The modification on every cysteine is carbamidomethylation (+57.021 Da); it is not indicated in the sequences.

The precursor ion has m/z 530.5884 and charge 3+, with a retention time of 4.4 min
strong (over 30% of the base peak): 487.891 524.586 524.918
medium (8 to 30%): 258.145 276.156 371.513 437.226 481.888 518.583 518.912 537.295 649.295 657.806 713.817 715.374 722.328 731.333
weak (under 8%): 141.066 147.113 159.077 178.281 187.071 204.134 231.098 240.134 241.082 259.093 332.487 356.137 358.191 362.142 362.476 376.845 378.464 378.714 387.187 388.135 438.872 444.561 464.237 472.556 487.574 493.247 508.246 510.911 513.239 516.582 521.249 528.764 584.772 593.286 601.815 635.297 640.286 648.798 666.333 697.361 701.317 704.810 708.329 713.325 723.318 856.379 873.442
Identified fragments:
- y1 +K, 147.11
- y2 +E, 276.16
- y8^2+, 537.30
- y9^2+ +E, 601.82
- y10^2+ +E, 666.33
- y10^3+, 444.56
- y11^3+ +E, 487.57
- b2 +EE, 259.09
- b3 +E, 388.14
- b7^2+, 493.25
- b8^2+ +A, 528.76
- b9^2+ +E, 593.29
- b10^2+ +E, 657.81
- b11^2+ +E, 722.33
- y2-18, 258.15
- y3-18, 387.19
- b2-18, 241.08
- b9-17^2+, 584.77
- b10-18^2+, 648.80
- b10-17^2+, 649.30
- b11-18^2+, 713.33
- b11-17^2+, 713.82
- a2, 231.10
- prec-18^3+, 524.59
- prec-17^3+, 524.92
Best candidate: EEEERRRAEEEK
ID confidence: very strong
Modified residues: none
Formula: C62H104N22O27
Calculated monoisotopic mass: 1588.7441 Da
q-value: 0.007
Order not fixed by the main ion series: none

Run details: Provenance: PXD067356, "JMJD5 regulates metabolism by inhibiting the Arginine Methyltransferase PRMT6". Species in the dataset: Homo sapiens and Mus musculus. Sample details: genotype: JMJD5 wild type. Enzyme: trypsin. The peptide ions were fragmented by HCD; the mass spectrometer was Orbitrap Fusion Lumos.